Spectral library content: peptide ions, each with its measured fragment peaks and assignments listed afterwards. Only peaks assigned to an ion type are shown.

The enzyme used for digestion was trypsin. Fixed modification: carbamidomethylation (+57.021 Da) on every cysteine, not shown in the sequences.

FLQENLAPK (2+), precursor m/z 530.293
120.079 16 Imm-F
226.154 3 y2-H2O
233.162 49 a2
244.165 29 y2
261.156 20 b2
315.201 14 y3
372.152 3 int. QEN
389.216 8 b3
456.761 6 y8++
542.331 8 y5
671.368 33 y6
745.387 3 b6
781.417 9 y7-H2O
782.406 24 y7-NH3
799.429 100 y7
816.435 5 b7
912.514 15 y8
Posterior probability: 0.99

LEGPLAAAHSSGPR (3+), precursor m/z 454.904
110.071 13 Imm-H
215.139 52 a2
243.136 30 b2
282.146 35 b3-H2O
356.174 20 y7++
448.903 18 p-H2O+++
503.249 17 y5
625.309 25 y13++
640.307 35 y6
711.343 40 y7
853.431 38 y9
1120.589 100 y12
Posterior probability: 0.90

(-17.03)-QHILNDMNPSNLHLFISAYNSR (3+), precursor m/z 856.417
221.102 43 a2
249.099 100 b2
251.150 14 int. HI
262.146 14 y2
362.178 75 b3
475.261 26 b4
549.278 17 int. PSNLH
610.300 20 y5
697.327 38 y6
810.419 17 y7
932.385 19 b8-NH3
957.478 95 y8
989.968 43 y17++
1047.014 24 y18++
1070.572 58 y9
1521.796 29 y13
1618.835 43 y14
2206.061 33 y19
Posterior probability: 0.98